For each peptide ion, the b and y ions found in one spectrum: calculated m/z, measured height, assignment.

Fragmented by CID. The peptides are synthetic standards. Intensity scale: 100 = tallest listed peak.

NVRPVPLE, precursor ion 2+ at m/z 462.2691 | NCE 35
BEGIN PEAKS
148.060; 13 y1+
214.119; 5 b2+
261.145; 2 y2+
332.200; 17 b6++
358.197; 88 y3+
370.220; 14 b3+
388.742; 20 b7++
405.248; 9 y7++
554.318; 12 y5+
566.341; 100 b5+
663.394; 3 b6+
710.420; 18 y6+
776.478; 48 b7+
END PEAKS

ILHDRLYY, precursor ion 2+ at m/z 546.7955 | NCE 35
BEGIN PEAKS
182.081; 2 y1+
227.175; 2 b2+
345.145; 5 y2+
364.234; 5 b3+
374.727; 5 b6++
433.711; 100 y6++
456.259; 36 b7++
479.261; 2 b4+
490.253; 13 y7++
614.330; 3 y4+
635.362; 2 b5+
729.357; 12 y5+
748.446; 9 b6+
866.416; 17 y6+
911.510; 5 b7+
END PEAKS

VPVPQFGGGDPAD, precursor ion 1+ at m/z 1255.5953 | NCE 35
BEGIN PEAKS
521.308; 1 b5+
588.226; 1 y7+
668.377; 5 b6+
725.398; 2 b7+
735.294; 5 y8+
782.420; 1 b8+
839.441; 2 b9+
954.468; 100 b10+
960.406; 64 y10+
1059.474; 5 y11+
1122.558; 10 b12+
1156.527; 2 y12+
END PEAKS

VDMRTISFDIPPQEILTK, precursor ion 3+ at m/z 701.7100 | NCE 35
BEGIN PEAKS
414.745; 2 y7++
463.271; 100 y8++
519.813; 4 y9++
533.255; 9 b9++
577.327; 3 y10++
589.797; 28 b10++
638.324; 6 b11++
716.376; 1 b6+
803.408; 2 b7+
828.483; 8 y7+
871.943; 2 b15++
925.535; 50 y8+
928.485; 3 b16++
979.009; 2 b17++
1065.503; 9 b9+
1178.587; 24 b10+
END PEAKS

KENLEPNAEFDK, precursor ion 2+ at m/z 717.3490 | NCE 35
BEGIN PEAKS
258.145; 4 b2+
262.140; 3 y2+
356.187; 1 b6++
372.188; 2 b3+
409.208; 11 y3+
410.695; 2 y7++
413.209; 1 b7++
475.217; 2 y8++
485.272; 6 b4+
513.249; 2 b9++
531.759; 1 y9++
538.251; 5 y4+
586.783; 9 b10++
588.780; 2 y10++
609.288; 4 y5+
614.314; 28 b5+
644.296; 3 b11++
653.302; 7 y11++
723.331; 2 y6+
820.384; 100 y7+
825.410; 3 b7+
896.447; 5 b8+
949.426; 27 y8+
1025.490; 18 b9+
1062.510; 12 y9+
1172.558; 9 b10+
1176.553; 24 y10+
1287.585; 22 b11+
1305.596; 26 y11+
END PEAKS

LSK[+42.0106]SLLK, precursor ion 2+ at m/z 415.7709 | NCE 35
BEGIN PEAKS
147.113; 11 y1+
201.123; 26 b2+
260.197; 11 y2+
286.176; 1 b5++
315.713; 7 y5++
359.229; 9 y6++
371.229; 4 b3+
373.281; 4 y3+
458.261; 2 b4+
460.313; 25 y4+
571.345; 5 b5+
630.419; 100 y5+
684.429; 11 b6+
717.451; 71 y6+
END PEAKS

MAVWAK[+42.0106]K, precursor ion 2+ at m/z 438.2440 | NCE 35
BEGIN PEAKS
147.113; 3 y1+
203.085; 57 b2+
302.153; 42 b3+
317.218; 5 y2+
337.205; 34 y5++
388.255; 27 y3+
488.233; 10 b4+
559.270; 3 b5+
574.335; 100 y4+
673.403; 100 y5+
729.375; 10 b6+
744.440; 30 y6+
END PEAKS

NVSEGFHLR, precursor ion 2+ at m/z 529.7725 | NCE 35
BEGIN PEAKS
175.119; 5 y1+
214.119; 19 b2+
288.203; 6 y2+
301.151; 3 b3+
315.180; 2 y5++
379.701; 1 y6++
423.217; 49 y7++
425.262; 11 y3+
430.193; 2 b4+
472.751; 9 y8++
487.215; 2 b5+
572.330; 8 y4+
629.352; 26 y5+
634.283; 2 b6+
758.394; 15 y6+
771.342; 4 b7+
845.426; 100 y7+
884.426; 5 b8+
END PEAKS

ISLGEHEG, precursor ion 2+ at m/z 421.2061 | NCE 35
BEGIN PEAKS
201.123; 38 b2+
205.082; 2 y2+
314.207; 4 b3+
319.169; 1 b6++
321.148; 19 y6++
342.141; 6 y3+
371.229; 5 b4+
383.690; 9 b7++
471.183; 6 y4+
528.205; 42 y5+
637.330; 6 b6+
641.289; 100 y6+
728.321; 36 y7+
766.373; 4 b7+
END PEAKS

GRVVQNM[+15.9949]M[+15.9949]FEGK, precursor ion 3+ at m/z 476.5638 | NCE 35
BEGIN PEAKS
147.113; 3 y1+
204.134; 72 y2+
214.130; 5 b2+
270.666; 49 b5++
313.198; 11 b3+
314.144; 15 y5++
327.688; 16 b6++
333.177; 33 y3+
387.662; 48 y6++
401.205; 80 b7++
412.267; 67 b4+
444.683; 77 y7++
480.245; 15 y4+
508.712; 36 y8++
540.325; 74 b5+
548.257; 26 b9++
558.247; 10 y9++
607.781; 3 y10++
612.779; 100 b10++
627.281; 89 y5+
641.289; 26 b11++
654.368; 23 b6+
685.831; 3 y11++
774.316; 43 y6+
801.404; 5 b7+
888.359; 33 y7+
END PEAKS

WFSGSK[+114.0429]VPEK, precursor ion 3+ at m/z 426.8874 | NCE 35
BEGIN PEAKS
147.113; 6 y1+
187.108; 3 y3++
236.642; 2 y4++
276.155; 8 y2+
334.155; 13 b2+
357.711; 9 y5++
373.208; 100 y3+
401.227; 27 y6++
404.193; 11 b6++
421.187; 27 b3+
453.727; 8 b7++
472.277; 26 y4+
473.254; 32 y8++
478.208; 8 b4+
502.253; 8 b8++
546.788; 22 y9++
565.241; 14 b5+
566.775; 16 b9++
807.378; 2 b6+
END PEAKS